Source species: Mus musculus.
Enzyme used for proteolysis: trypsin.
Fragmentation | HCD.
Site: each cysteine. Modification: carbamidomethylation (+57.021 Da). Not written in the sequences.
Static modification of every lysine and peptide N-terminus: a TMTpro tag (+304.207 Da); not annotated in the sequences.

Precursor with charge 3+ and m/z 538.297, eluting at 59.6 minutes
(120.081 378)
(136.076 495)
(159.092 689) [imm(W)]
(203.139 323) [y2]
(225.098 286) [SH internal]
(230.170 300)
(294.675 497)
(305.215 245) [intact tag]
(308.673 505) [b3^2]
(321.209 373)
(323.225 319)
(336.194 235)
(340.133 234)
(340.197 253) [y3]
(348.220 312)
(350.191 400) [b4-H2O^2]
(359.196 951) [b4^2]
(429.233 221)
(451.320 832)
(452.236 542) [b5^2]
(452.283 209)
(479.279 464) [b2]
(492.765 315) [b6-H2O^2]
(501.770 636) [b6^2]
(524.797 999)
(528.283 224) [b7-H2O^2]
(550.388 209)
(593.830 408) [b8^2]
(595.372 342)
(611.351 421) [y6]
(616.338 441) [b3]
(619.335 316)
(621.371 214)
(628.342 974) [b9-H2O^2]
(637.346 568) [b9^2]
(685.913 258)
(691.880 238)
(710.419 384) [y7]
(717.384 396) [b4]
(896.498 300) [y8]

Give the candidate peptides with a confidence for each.
SSHTWVALSHIA
ID confidence: near certain, 99%
Other contenders: n/a

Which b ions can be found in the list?
b2, b3, b4, b5, b6, b8 and b9.